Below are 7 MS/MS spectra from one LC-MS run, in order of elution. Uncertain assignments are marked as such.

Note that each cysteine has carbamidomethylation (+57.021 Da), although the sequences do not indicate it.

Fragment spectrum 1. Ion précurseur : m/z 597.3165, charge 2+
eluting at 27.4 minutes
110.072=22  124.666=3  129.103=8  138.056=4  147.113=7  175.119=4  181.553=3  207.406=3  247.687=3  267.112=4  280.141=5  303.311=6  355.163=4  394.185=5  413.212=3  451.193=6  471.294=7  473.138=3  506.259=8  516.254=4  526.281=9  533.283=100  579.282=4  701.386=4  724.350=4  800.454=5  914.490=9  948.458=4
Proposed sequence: AAHNVTEPGAVK [99%]
Theoretical neutral mass: 1192.6200 Da; Cleavages seen: 7 of 11; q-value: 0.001; Observed mass: 1192.618 Da; Residues the ladder does not order: T6-E7, P8-A10
Peak annotations: 110.07 H immonium, 526.28 y10++, 914.49 y9, 129.10 y1-H2O, 471.29 y5, 147.11 y1, 280.14 b3, 800.45 y8, 394.19 b4, 355.16 int EPGA, 701.39 y7, 948.46 b10

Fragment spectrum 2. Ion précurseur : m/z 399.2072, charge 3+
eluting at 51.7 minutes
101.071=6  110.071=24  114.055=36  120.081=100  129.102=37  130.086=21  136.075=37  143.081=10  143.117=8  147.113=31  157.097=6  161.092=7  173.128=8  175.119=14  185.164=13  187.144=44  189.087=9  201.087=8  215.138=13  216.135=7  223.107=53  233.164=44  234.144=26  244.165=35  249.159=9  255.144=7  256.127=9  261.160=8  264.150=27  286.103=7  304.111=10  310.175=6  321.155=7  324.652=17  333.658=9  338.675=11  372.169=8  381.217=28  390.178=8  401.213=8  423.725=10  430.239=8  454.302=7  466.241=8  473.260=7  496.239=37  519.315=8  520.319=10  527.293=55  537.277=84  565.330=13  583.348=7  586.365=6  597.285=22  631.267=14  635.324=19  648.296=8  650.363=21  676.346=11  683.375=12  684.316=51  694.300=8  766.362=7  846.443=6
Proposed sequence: SYVGIHSTGFK [45%]
Observed mass: 1194.600 Da
Peak annotations: 120.08 F immonium, 223.11 a2, 136.08 Y immonium, 129.10 y1-H2O, 147.11 y1, 110.07 H immonium, 130.09 y1-NH3, 338.68 y6++, 676.35 y6, 423.73 y8++, 473.26 y9++, 846.44 y8

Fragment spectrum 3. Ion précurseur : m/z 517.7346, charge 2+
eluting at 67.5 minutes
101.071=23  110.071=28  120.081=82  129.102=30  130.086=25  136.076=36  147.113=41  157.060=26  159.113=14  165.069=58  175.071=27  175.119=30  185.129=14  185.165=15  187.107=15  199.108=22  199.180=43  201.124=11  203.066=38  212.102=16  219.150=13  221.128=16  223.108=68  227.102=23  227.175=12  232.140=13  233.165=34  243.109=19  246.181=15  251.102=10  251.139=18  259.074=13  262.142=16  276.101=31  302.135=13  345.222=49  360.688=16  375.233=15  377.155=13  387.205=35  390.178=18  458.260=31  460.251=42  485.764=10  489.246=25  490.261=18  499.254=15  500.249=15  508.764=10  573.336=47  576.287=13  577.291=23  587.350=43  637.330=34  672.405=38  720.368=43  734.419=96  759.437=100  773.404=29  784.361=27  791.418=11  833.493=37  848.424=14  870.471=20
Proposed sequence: SYM[Oxidation]FDSLR [80%]
Observed mass: 1033.455 Da
Peak annotations: 120.08 F immonium, 223.11 a2, 720.37 y6-CH4SO, 136.08 Y immonium, 637.33 y5, 175.12 y1, 784.36 y6, 490.26 y4, 375.23 y3, 251.10 b2

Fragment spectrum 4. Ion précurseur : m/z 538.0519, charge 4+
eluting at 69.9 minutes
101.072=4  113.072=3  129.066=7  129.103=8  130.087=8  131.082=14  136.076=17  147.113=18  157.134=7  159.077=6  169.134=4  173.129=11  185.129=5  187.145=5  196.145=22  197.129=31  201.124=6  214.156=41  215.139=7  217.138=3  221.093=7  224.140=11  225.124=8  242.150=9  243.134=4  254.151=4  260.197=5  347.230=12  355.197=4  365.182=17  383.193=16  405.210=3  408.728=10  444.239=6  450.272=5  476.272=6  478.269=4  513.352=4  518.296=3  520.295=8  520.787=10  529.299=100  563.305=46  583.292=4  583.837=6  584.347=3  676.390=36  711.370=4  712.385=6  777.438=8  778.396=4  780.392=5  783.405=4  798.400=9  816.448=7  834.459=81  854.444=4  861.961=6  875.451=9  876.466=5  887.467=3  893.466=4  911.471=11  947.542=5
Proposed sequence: no peptide assigned
Observed mass: 2148.178 Da

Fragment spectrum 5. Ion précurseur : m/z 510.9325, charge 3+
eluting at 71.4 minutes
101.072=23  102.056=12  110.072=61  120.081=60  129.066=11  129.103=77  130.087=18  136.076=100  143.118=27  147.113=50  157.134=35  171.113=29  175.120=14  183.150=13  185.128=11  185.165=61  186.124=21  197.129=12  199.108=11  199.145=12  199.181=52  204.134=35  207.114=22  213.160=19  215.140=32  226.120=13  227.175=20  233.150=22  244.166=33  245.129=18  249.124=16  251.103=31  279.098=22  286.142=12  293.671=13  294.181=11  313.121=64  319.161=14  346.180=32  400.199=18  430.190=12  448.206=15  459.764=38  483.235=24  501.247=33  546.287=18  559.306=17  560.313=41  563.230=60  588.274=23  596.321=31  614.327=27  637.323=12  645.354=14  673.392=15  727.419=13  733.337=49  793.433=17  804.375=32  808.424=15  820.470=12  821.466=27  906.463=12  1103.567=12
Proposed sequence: YVHTIIAGLDEDGK [99%]
Theoretical neutral mass: 1529.7726 Da; Cleavages seen: 10 of 13; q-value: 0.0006; Observed mass: 1529.776 Da; Residues the ladder does not order: Y1-H3, G8-L9
Peak annotations: 136.08 Y immonium, 129.10 y1-H2O, 110.07 H immonium, 563.23 y5, 147.11 y1, 733.34 y7, 204.13 y2, 501.25 b4, 804.38 y8, 596.32 b5-H2O, 614.33 b5, 483.24 b4-H2O, 186.12 y2-H2O, 130.09 y1-NH3, 245.13 b2-H2O, 400.20 b3, 448.21 y4, 319.16 y3, 727.42 b6, 286.14 int GLD, 430.19 y4-H2O, 102.06 E immonium

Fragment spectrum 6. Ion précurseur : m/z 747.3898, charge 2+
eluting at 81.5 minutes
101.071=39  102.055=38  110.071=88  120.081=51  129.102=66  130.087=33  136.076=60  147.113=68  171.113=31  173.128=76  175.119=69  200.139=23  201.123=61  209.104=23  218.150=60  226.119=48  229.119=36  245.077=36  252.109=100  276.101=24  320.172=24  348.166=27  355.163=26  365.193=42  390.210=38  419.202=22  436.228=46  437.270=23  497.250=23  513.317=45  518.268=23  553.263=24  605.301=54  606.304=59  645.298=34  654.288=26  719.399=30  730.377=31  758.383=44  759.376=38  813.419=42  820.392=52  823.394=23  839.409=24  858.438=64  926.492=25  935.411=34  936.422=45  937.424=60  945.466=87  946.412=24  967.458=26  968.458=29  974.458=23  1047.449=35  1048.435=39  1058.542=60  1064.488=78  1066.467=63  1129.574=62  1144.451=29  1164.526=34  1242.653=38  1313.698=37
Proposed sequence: [Carbamyl]-HALALSPIGTEGER [90%]
Theoretical neutral mass: 1492.7634 Da; Cleavages seen: 7 of 13; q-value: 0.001; Observed mass: 1492.765 Da; Residues the ladder does not order: P7-E13
Peak annotations: 252.11 b2, 110.07 H immonium, 945.47 y9, 175.12 y1, 858.44 y8, 1129.57 y11, 1058.54 y10, 436.23 b4, 365.19 b3, 1242.65 y12, 102.06 E immonium, 1313.70 y13

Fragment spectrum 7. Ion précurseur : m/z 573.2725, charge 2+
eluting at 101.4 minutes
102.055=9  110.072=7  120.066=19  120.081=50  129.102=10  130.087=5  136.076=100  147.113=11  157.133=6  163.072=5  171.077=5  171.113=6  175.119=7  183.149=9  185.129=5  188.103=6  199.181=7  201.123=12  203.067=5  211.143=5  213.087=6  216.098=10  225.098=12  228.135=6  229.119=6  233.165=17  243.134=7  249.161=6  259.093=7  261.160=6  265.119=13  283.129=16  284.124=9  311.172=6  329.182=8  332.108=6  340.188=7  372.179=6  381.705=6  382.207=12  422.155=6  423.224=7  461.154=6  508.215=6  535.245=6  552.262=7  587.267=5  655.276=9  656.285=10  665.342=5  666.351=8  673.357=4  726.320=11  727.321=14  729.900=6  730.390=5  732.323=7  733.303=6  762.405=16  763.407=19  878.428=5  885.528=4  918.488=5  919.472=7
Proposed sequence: NTLEEYIYT [99%]
Theoretical neutral mass: 1144.5288 Da; Cleavages seen: 5 of 8; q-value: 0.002; Observed mass: 1144.530 Da; Residues the ladder does not order: N1-T2, Y6-I7
Peak annotations: 136.08 Y immonium, 120.07 y1, 283.13 y2, 265.12 y2-H2O, 216.10 b2, 102.06 y1-H2O, 329.18 b3, 732.32 b6-H2O, 372.18 int LEE, 311.17 b3-H2O, 422.16 int EEY, 733.30 b6-NH3, 188.10 a2, 587.27 b5

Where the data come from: For digestion, trypsin was used. Fragment ions were generated by HCD.